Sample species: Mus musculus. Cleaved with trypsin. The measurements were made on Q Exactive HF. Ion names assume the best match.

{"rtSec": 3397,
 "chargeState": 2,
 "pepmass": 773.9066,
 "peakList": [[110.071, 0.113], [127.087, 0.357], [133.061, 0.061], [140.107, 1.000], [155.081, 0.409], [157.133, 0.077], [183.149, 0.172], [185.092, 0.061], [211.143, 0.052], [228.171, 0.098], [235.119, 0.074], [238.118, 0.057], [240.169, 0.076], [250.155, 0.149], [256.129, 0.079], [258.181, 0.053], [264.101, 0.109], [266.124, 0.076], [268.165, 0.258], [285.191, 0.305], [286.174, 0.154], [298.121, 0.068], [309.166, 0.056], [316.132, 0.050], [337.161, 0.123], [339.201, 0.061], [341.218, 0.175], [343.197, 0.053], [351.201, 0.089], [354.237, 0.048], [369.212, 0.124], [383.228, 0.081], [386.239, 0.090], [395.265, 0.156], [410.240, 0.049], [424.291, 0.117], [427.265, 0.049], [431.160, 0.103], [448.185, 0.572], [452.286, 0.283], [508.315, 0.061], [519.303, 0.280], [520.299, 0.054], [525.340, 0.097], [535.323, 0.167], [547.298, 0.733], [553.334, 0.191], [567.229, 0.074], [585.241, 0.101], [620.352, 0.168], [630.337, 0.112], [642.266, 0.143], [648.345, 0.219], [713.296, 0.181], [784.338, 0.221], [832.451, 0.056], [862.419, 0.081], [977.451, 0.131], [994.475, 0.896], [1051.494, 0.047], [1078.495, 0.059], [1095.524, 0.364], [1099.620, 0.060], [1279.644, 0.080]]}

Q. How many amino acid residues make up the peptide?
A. Its length is 15 residues.

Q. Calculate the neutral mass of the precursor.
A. The expression (m/z − 1.00728) × 2 evaluates to 1545.799 Da.

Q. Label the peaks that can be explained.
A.
110.07: immonium H
127.09: a2
133.06: y1
155.08: b2
183.15: internal PL-CO
185.09: internal PS
211.14: internal PL
235.12: internal HP
240.17: a3
250.16: b3-H2O
258.18: internal K[+56.0262]T-CO
264.10: y2
266.12: internal AGH
268.17: b3
286.17: internal K[+56.0262]T
298.12: internal PSM-H2O
316.13: internal PSM
337.16: internal AAGH
383.23: internal K[+56.0262]TP
395.27: internal PLK[+56.0262]
410.24: internal PIAAG
424.29: a4
431.16: y4-NH3
448.19: y4
452.29: b4
525.34: a5
535.32: b5-H2O
547.30: internal PIAAGH
553.33: b5
567.23: y5-H2O
585.24: y5
642.27: y6
713.30: y7
784.34: y8
977.45: y10-NH3
994.48: y10
1078.50: y11-NH3
1095.52: y11
1099.62: b11
1279.64: y12

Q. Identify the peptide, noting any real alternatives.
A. GPLK[+56.0262]TPIAAGHPSMN
Probability: 90%

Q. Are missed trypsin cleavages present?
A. None present.